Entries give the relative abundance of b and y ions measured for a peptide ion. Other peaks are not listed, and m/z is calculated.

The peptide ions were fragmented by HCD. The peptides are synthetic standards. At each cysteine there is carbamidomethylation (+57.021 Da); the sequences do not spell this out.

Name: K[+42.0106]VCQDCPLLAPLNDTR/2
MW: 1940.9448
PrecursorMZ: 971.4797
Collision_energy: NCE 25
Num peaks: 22
175.119 20 y1
270.181 100 b2
276.167 70 y2
391.194 40 y3
430.212 70 b3
505.237 40 y4
558.270 40 b4
673.297 110 b5
715.373 999 y6
786.410 619 y7
833.328 100 b6
836.893 100 y14 2+
899.495 150 y8
1012.579 20 y9
1043.465 80 b8
1109.631 320 y10
1156.549 200 b9
1227.586 320 b10
1269.662 160 y11
1384.689 110 y12
1512.748 50 y13
1672.778 90 y14

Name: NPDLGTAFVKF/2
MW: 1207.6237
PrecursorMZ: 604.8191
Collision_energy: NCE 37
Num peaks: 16
166.086 160 y1
212.103 629 b2
294.181 999 y2
327.130 190 b3
393.250 190 y3
440.214 170 b4
497.235 20 b5
540.318 140 y4
547.798 40 y10 2+
598.283 40 b6
611.355 100 y5
669.320 60 b7
769.424 280 y7
816.389 40 b8
882.508 120 y8
997.535 120 y9

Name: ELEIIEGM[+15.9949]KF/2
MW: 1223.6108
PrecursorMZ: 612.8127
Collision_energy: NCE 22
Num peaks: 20
166.086 130 y1
243.134 260 b2
294.181 110 y2
370.686 20 y6 2+
372.177 320 b3
427.228 50 y7 2+
441.217 40 y3
485.261 230 b4
491.749 90 y8 2+
498.238 430 y4
530.273 40 b9 2+
548.291 50 y9 2+
598.345 100 b5
627.281 809 y5
727.387 60 b6
740.365 999 y6
853.449 420 y7
931.444 50 b8
982.491 460 y8
1059.539 40 b9

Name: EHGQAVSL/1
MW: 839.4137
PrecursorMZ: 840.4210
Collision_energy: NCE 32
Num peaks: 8
219.134 96 y2
267.109 829 b2
324.130 404 b3
452.189 563 b4
523.226 999 b5
622.294 808 b6
709.326 159 b7
711.378 106 y7

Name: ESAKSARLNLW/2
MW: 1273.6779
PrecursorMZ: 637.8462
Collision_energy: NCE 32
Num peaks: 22
205.097 230 y1
217.082 70 b2
288.119 20 b3
318.181 140 y2
416.214 20 b4
479.259 160 b9 2+
494.290 150 y8 2+
503.246 30 b5
529.809 90 y9 2+
535.801 190 b10 2+
545.308 30 y4
573.325 140 y10 2+
701.409 80 y5
730.384 30 b7
772.446 220 y6
843.468 50 b8
859.478 999 y7
957.511 150 b9
987.573 250 y8
1058.611 120 y9
1070.595 90 b10
1145.643 20 y10

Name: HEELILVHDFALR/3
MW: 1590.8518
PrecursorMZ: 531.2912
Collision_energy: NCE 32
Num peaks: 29
175.119 160 y1
267.109 280 b2
288.203 20 y2
311.663 20 b5 2+
359.240 70 y3
368.205 30 b6 2+
379.701 999 y6 2+
396.151 120 b3
429.235 140 y7 2+
485.777 120 y8 2+
486.269 150 b8 2+
506.309 509 y4
509.235 420 b4
542.319 80 y9 2+
543.783 160 b9 2+
598.861 50 y10 2+
617.317 70 b10 2+
621.336 909 y5
622.320 869 b5
652.835 80 b11 2+
663.382 100 y11 2+
727.904 130 y12 2+
735.404 509 b6
758.394 879 y6
834.472 230 b7
857.463 340 y7
970.547 220 y8
971.531 90 b8
1083.631 50 y9

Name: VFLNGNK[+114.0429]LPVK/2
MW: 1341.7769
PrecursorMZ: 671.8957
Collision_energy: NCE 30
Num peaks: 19
147.113 250 y1
246.181 50 y2
247.144 999 b2
343.234 729 y3
360.228 90 b3
435.264 40 y7 2+
456.318 220 y4
474.271 50 b4
492.285 120 y8 2+
531.293 50 b5
548.827 210 y9 2+
622.362 140 y10 2+
698.456 120 y5
812.499 120 y6
869.520 599 y7
887.473 40 b7
983.563 929 y8
1000.557 100 b8
1096.647 559 y9

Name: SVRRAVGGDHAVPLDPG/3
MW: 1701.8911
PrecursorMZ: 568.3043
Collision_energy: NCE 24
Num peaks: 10
173.092 589 y2
288.119 120 y3
449.746 30 b9 2+
498.256 150 y5
518.276 20 b10 2+
553.794 60 b11 2+
603.329 619 b12 2+
708.397 170 b14 2+
765.910 999 b15 2+
898.485 20 b9

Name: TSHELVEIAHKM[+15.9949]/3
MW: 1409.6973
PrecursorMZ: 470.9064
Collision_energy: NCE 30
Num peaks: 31
166.053 100 y1
189.087 130 b2
216.107 110 y3 2+
228.098 10 b4 2+
251.626 220 y4 2+
284.640 50 b5 2+
294.148 460 y2
308.168 270 y5 2+
326.146 140 b3
334.174 60 b6 2+
372.689 80 y6 2+
398.695 80 b7 2+
422.223 60 y7 2+
431.207 679 y3
455.188 440 b4
478.765 60 y8 2+
502.244 999 y4
543.287 140 y9 2+
568.273 839 b5
611.816 310 y10 2+
615.328 549 y5
623.333 80 b11 2+
655.332 100 y11 2+
667.341 470 b6
744.371 340 y6
796.384 559 b7
843.439 70 y7
909.468 50 b8
956.523 30 y8
980.505 20 b9
1085.566 20 y9